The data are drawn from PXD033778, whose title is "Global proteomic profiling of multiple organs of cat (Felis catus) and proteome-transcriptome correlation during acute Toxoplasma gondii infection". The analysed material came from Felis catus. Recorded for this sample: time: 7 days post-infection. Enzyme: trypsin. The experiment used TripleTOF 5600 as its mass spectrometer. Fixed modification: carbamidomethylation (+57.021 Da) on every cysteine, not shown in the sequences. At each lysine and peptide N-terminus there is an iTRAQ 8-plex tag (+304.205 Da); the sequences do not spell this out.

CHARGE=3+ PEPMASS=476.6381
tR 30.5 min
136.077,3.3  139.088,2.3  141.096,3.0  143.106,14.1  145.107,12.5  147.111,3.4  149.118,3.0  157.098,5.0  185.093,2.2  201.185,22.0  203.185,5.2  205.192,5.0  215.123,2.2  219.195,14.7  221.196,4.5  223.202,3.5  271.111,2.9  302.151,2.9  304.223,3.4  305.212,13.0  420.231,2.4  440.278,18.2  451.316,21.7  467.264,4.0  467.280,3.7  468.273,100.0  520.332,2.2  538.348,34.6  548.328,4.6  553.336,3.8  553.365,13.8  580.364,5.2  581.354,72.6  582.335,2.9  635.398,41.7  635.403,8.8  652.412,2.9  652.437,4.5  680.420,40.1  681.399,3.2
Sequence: YIVIPSK, probability 99%
Modifications: only the fixed ones | Elemental formula: C54[13C]14H114N14[15N]2O16 | Calculated monoisotopic mass: 1426.9009 Da | Protein: Indoleamine 2,3-dioxygenase 1 (IDO1, A0ABI7ZWV3) | Protein positions: 357-363 | Taxon: Felis catus
Fragment matches:
136.077,3.3[imm Y]  139.088,2.3[?]  141.096,3.0[?]  143.106,14.1[?]  145.107,12.5[?]  147.111,3.4[?]  149.118,3.0[?]  157.098,5.0[?]  185.093,2.2[int PS]  201.185,22.0[?]  203.185,5.2[?]  205.192,5.0[?]  215.123,2.2[?]  219.195,14.7[?]  221.196,4.5[?]  223.202,3.5[?]  271.111,2.9[?]  302.151,2.9[?]  304.223,3.4[?]  305.212,13.0[whole tag]  420.231,2.4[?]  440.278,18.2[a1]  451.316,21.7[y1]  467.264,4.0[?]  467.280,3.7[?]  468.273,100.0[b1]  520.332,2.2[y2-H2O]  538.348,34.6[y2]  548.328,4.6[?]  553.336,3.8[?]  553.365,13.8[a2]  580.364,5.2[?]  581.354,72.6[b2]  582.335,2.9[?]  635.398,41.7[?]  635.403,8.8[y3]  652.412,2.9[?]  652.437,4.5[a3]  680.420,40.1[b3]  681.399,3.2[?]